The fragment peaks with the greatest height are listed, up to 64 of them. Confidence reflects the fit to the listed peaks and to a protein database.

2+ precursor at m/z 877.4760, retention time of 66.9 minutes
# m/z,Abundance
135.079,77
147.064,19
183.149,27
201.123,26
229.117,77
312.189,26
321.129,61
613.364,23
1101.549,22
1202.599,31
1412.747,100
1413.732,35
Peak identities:
613.364,y5
1101.549,y9
1202.599,y10 +T
1412.747,y12 +PL
229.117,b2 +EV
201.123,a2
312.189,internal PLT
Proposed peptide: EVIPLTMEVEPEVIR - fairly confident
PTMs: none
Explained intensity: 58%
Backbone bonds with an ion: 5 of 14
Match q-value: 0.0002
From protein: Something about silencing protein 4 (SAS4, Q04003)
Organism: Saccharomyces cerevisiae

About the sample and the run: Organism of origin: Saccharomyces cerevisiae. Recorded for this sample: strain: BY4741; material: cells; genotype: NAT3-protein A tagged; treatment: bait Nat3p (NatB); extract: IgG affinity purification of translating ribosomes (sel-TRAP). The peptides come from proteins digested with trypsin. Tandem mass spectra were obtained on Q Exactive by means of HCD fragmentation.